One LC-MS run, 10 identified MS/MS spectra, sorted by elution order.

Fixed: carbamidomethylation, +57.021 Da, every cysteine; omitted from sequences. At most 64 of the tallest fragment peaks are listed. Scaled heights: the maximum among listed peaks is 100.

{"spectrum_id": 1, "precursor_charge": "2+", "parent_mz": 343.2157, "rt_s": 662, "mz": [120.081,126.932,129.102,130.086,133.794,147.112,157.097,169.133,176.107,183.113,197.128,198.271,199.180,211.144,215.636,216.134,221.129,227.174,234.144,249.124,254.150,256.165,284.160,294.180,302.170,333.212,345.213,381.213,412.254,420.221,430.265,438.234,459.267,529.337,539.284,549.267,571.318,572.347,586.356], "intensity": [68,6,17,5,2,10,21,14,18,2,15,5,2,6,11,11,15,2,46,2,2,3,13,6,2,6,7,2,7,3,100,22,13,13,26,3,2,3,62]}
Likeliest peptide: VGVPVSK (almost certain)
Share of listed intensity explained: 62%
Backbone bonds with an ion: 6 of 6
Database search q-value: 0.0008
Stretches of unproven order: none
Explained peaks:
147.112	y1
234.144	y2
333.212	y3
430.265	y4
215.636	y4^2+
529.337	y5
586.356	y6
157.097	b2
256.165	b3
130.086	y1-NH3
216.134	y2-H2O
412.254	y4-H2O
129.102	a2
169.133	int VP-CO
197.128	int VP
254.150	int GVP
284.160	int PVS

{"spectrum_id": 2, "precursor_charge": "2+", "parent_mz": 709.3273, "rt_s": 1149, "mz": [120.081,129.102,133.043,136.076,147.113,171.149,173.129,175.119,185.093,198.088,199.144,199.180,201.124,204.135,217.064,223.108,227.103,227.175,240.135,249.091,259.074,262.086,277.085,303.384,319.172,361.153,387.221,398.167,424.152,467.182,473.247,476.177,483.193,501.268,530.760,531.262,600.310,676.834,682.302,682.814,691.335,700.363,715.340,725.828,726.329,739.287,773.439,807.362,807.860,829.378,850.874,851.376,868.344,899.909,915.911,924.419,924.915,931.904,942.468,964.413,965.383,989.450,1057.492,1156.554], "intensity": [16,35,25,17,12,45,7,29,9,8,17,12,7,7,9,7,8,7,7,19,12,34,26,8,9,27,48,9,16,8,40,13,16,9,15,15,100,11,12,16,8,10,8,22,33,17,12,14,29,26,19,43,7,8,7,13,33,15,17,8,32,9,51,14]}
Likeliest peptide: M(+15.99)NVDINDPGAAER (highly likely)
Share of listed intensity explained: 27%
Backbone bonds with an ion: 7 of 12
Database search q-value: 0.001
Stretches of unproven order: M1-N2, P8-E12
Explained peaks:
175.119	y1
600.310	y6
715.340	y7
829.378	y8
942.468	y9
1057.492	y10
1156.554	y11
262.086	b2
361.153	b3
476.177	b4
198.088	b2-CH4SO

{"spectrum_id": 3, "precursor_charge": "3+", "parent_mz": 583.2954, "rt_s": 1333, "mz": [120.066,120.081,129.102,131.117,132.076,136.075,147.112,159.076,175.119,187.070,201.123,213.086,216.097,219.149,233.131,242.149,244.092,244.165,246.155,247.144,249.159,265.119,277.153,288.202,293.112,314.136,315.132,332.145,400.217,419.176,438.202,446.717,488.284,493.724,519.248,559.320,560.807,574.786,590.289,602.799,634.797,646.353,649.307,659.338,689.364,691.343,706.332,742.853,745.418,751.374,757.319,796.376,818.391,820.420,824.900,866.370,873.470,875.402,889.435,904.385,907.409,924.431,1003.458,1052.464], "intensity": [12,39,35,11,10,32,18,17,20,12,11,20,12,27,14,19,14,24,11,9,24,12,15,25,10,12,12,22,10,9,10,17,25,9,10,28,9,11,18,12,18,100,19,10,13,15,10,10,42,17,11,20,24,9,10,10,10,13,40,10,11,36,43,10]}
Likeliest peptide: VFDREGNGQVSAAELR (almost certain)
Share of listed intensity explained: 40%
Backbone bonds with an ion: 10 of 15
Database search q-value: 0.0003
Stretches of unproven order: D3-N7, A13-E14
Explained peaks:
175.119	y1
288.202	y2
488.284	y4
559.320	y5
646.353	y6
745.418	y7
873.470	y8
751.374	y14^2+
824.900	y15^2+
247.144	b2
818.391	b7
875.402	b8
438.202	b8^2+
1003.458	b9
400.217	y3-NH3
742.853	y14-NH3^2+
493.724	b9-NH3^2+
219.149	a2
120.081	immonium F

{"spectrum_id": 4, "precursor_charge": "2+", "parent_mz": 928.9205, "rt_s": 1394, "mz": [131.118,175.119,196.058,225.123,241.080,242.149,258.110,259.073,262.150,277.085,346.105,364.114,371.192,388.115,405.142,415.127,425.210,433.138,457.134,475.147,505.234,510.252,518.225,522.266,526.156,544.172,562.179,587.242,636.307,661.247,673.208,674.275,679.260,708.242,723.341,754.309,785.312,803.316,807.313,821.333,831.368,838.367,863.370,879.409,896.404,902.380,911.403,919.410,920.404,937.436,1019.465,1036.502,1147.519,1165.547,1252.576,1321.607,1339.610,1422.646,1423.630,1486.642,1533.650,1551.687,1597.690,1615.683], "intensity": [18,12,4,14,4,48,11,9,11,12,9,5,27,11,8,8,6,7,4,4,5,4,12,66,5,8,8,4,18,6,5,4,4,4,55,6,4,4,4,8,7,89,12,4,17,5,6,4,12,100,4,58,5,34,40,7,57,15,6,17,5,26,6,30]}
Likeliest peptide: IQEM(+15.99)SSEVVDSNPYSR (almost certain)
Share of listed intensity explained: 83%
Backbone bonds with an ion: 14 of 15
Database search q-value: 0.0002
Stretches of unproven order: I1-Q2
Explained peaks:
175.119	y1
262.150	y2
425.210	y3
522.266	y4
636.307	y5
723.341	y6
838.367	y7
937.436	y8
1036.502	y9
1165.547	y10
1252.576	y11
1339.610	y12
1486.642	y13
1615.683	y14
242.149	b2
371.192	b3
518.225	b4
821.333	b7
920.404	b8
1019.465	b9
1321.607	y12-H2O
1422.646	y13-CH4SO
1551.687	y14-CH4SO
1597.690	y14-H2O
863.370	y15-H2O^2+
225.123	b2-NH3
587.242	b5-H2O
674.275	b6-H2O
803.316	b7-H2O
258.110	int QE
259.073	int EM(+15.99)-H2O
277.085	int EM(+15.99)
346.105	int EM(+15.99)S-H2O
364.114	int EM(+15.99)S
405.142	int QEM(+15.99)

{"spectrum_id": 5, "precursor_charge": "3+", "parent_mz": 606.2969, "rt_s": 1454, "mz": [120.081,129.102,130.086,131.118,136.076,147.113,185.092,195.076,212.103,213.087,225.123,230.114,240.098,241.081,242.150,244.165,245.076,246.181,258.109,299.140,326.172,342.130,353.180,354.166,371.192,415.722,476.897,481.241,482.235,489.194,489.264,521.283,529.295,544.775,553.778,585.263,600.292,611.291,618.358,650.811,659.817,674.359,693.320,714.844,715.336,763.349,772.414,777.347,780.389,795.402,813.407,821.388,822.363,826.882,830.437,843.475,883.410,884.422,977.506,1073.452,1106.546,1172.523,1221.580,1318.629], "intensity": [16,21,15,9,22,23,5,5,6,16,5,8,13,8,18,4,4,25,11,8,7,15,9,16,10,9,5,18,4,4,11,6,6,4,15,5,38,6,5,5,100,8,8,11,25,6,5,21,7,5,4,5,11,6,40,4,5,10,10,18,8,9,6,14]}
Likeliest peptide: QELQPDEFPDRSEVK (almost certain)
Share of listed intensity explained: 77%
Backbone bonds with an ion: 10 of 14
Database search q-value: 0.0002
Stretches of unproven order: Q1-E2, P9-D10, R11-E13
Explained peaks:
147.113	y1
246.181	y2
618.358	y5
830.437	y7
415.722	y7^2+
977.506	y8
1106.546	y9
553.778	y9^2+
1221.580	y10
611.291	y10^2+
1318.629	y11
659.817	y11^2+
780.389	y13^2+
258.109	b2
371.192	b3
129.102	y1-H2O
130.086	y1-NH3
813.407	y7-NH3
544.775	y9-H2O^2+
650.811	y11-H2O^2+
714.844	y12-H2O^2+
715.336	y12-NH3^2+
240.098	b2-H2O
241.081	b2-NH3
353.180	b3-H2O
354.166	b3-NH3
481.241	b4-H2O
693.320	b6-H2O
822.363	b7-H2O
777.347	b13-H2O^2+
826.882	b14-H2O^2+
230.114	a2
600.292	prec-H2O^3+
185.092	int PD-CO
213.087	int PD
242.150	int LQ
245.076	int DE
342.130	int PDE
585.263	int PDRSE
120.081	immonium F

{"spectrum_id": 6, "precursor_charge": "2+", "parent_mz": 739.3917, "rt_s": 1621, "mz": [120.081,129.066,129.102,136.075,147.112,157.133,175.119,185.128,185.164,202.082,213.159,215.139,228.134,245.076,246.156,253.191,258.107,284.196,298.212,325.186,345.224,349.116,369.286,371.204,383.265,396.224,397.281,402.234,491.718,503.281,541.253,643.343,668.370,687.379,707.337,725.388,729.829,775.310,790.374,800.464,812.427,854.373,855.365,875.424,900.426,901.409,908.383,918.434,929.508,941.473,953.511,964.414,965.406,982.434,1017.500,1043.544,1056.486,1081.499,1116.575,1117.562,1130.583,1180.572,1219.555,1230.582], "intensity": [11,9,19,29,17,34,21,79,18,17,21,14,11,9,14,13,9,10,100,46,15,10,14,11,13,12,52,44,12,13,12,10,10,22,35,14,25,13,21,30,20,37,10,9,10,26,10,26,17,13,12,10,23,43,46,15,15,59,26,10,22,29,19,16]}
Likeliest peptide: AIIVVQM(+15.99)GM(+15.99)TPSAK (almost certain)
Share of listed intensity explained: 58%
Backbone bonds with an ion: 9 of 13
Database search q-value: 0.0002
Stretches of unproven order: A1-I2, G8-M9, P11-A13
Explained peaks:
147.112	y1
402.234	y4
503.281	y5
707.337	y7
854.373	y8
982.434	y9
491.718	y9^2+
1081.499	y10
541.253	y10^2+
1180.572	y11
185.128	b2
298.212	b3
397.281	b4
129.102	y1-H2O
643.343	y7-CH4SO
790.374	y8-CH4SO
918.434	y9-CH4SO
964.414	y9-H2O
965.406	y9-NH3
1017.500	y10-CH4SO
1116.575	y11-CH4SO
157.133	a2
369.286	a4
185.164	int IV-CO
213.159	int IV
228.134	int VQ

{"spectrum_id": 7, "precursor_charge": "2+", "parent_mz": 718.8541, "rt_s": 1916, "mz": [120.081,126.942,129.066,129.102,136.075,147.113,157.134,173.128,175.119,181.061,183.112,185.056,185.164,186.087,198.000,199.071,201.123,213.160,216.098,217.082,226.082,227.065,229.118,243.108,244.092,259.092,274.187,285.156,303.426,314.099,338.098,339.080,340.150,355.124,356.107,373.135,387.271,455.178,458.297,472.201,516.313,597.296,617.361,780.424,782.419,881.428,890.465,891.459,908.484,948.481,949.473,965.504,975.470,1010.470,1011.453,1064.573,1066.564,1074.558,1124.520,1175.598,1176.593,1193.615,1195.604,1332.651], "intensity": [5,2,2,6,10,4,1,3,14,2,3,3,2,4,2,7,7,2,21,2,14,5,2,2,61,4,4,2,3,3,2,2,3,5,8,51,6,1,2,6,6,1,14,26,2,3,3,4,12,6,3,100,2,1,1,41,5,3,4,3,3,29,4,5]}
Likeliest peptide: NEEVGQYTELVR (almost certain)
Share of listed intensity explained: 83%
Backbone bonds with an ion: 10 of 11
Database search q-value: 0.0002
Stretches of unproven order: N1-E2
Explained peaks:
175.119	y1
274.187	y2
387.271	y3
516.313	y4
617.361	y5
780.424	y6
908.484	y7
965.504	y8
1064.573	y9
1193.615	y10
244.092	b2
373.135	b3
472.201	b4
890.465	y7-H2O
891.459	y7-NH3
948.481	y8-NH3
1175.598	y10-H2O
1176.593	y10-NH3
226.082	b2-H2O
227.065	b2-NH3
355.124	b3-H2O
356.107	b3-NH3
455.178	b4-NH3
216.098	a2
185.164	int LV-CO
186.087	int GQ
201.123	int EV-CO
213.160	int LV
229.118	int EV
259.092	int EE
285.156	int VGQ
136.075	immonium Y

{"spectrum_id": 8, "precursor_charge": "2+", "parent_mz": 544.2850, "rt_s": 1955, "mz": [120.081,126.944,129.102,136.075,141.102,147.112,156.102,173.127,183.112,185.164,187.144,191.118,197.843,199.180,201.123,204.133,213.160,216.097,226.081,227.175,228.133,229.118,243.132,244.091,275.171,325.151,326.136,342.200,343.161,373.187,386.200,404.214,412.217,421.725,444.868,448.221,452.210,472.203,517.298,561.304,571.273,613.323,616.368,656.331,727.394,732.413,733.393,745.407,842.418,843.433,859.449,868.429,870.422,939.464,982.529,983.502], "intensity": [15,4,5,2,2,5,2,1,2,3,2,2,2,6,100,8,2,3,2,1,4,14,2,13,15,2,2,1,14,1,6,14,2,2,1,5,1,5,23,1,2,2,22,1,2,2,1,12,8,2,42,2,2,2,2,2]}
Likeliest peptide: DINEVIEAGK (almost certain)
Share of listed intensity explained: 82%
Backbone bonds with an ion: 8 of 9
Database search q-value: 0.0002
Stretches of unproven order: D1-I2
Explained peaks:
147.112	y1
204.133	y2
275.171	y3
404.214	y4
517.298	y5
616.368	y6
745.407	y7
859.449	y8
229.118	b2
343.161	b3
472.203	b4
571.273	b5
129.102	y1-H2O
386.200	y4-H2O
727.394	y7-H2O
842.418	y8-NH3
325.151	b3-H2O
326.136	b3-NH3
201.123	a2
185.164	int VI-CO
213.160	int VI
216.097	int NE-CO
226.081	int NE-H2O
228.133	int IN
243.132	int IE
244.091	int NE
342.200	int EVI

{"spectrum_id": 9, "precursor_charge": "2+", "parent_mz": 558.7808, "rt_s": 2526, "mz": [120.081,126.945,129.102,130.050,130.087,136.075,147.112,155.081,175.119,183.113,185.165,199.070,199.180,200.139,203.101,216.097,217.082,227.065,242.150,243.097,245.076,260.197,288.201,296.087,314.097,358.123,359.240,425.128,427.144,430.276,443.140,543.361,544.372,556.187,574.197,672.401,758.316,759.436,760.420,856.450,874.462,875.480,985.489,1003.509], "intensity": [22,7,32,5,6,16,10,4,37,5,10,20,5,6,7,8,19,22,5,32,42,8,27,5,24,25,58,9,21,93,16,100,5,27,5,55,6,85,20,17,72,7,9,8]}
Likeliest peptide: (+42.01)-AEDSELAAIR (almost certain)
Share of listed intensity explained: 76%
Backbone bonds with an ion: 9 of 9
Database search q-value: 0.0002
Stretches of unproven order: none
Explained peaks:
175.119	y1
288.201	y2
359.240	y3
430.276	y4
543.361	y5
672.401	y6
759.436	y7
874.462	y8
1003.509	y9
243.097	b2
358.123	b3
574.197	b5
758.316	b7
856.450	y8-H2O
985.489	y9-H2O
427.144	b4-H2O
556.187	b5-H2O
199.070	int SE-H2O
217.082	int SE
227.065	int ED-H2O
245.076	int ED

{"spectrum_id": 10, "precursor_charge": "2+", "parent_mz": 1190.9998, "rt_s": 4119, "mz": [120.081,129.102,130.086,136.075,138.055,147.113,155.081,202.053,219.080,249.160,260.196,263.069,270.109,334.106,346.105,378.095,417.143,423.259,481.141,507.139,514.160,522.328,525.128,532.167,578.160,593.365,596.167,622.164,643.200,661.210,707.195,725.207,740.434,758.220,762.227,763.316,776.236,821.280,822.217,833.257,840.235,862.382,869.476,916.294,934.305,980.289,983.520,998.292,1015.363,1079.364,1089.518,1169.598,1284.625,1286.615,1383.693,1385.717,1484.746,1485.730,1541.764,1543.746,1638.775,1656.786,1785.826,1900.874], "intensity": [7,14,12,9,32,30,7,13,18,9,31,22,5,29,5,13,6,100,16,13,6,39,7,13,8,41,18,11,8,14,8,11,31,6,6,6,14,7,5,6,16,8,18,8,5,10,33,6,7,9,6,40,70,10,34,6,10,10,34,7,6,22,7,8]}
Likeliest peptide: AM(+15.99)DM(+15.99)DEDGTVDWNEFAVYLK (almost certain)
Share of listed intensity explained: 83%
Backbone bonds with an ion: 18 of 19
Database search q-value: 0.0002
Stretches of unproven order: A1-M2
Explained peaks:
147.113	y1
260.196	y2
423.259	y3
522.328	y4
593.365	y5
740.434	y6
869.476	y7
983.520	y8
1169.598	y9
1284.625	y10
1383.693	y11
1484.746	y12
1541.764	y13
1656.786	y14
1785.826	y15
1900.874	y16
219.080	b2
334.106	b3
481.141	b4
596.167	b5
725.207	b6
840.235	b7
129.102	y1-H2O
130.086	y1-NH3
1638.775	y14-H2O
155.081	b2-CH4SO
270.109	b3-CH4SO
417.143	b4-CH4SO
532.167	b5-CH4SO
578.160	b5-H2O
661.210	b6-CH4SO
707.195	b6-H2O
776.236	b7-CH4SO
833.257	b8-CH4SO
934.305	b9-CH4SO
980.289	b9-H2O
1079.364	b10-H2O
263.069	int M(+15.99)D
378.095	int DM(+15.99)D
507.139	int DM(+15.99)DE
525.128	int M(+15.99)DM(+15.99)D
120.081	immonium F
136.075	immonium Y

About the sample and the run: The biological material was derived from Stylophora pistillata. Digestion enzyme: trypsin. Fragmentation type: HCD.